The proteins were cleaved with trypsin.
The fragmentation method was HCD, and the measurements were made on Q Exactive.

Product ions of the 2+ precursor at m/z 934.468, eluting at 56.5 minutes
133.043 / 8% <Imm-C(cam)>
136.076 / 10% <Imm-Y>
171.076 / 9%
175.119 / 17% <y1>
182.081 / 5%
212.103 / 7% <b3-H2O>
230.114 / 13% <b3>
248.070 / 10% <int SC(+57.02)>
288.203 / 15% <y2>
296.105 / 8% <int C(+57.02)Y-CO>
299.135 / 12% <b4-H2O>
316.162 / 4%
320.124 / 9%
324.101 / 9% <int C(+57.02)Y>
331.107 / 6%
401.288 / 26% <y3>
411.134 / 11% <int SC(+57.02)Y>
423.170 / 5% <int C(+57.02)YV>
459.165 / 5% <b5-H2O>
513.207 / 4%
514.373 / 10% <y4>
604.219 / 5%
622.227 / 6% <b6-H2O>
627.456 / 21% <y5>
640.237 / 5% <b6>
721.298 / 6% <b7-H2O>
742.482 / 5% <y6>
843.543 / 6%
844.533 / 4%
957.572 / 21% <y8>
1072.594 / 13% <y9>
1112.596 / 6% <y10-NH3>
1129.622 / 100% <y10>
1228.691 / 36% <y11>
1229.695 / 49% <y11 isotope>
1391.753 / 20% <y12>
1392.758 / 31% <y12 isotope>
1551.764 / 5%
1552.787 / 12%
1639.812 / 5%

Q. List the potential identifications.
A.
1) GATSC(+57.02)YVGDNTDLIILR (confident)

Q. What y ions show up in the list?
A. y1, y2, y3, y4, y5, y6, y8, y9, y10, y11 and y12.

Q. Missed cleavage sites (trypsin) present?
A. No missed sites.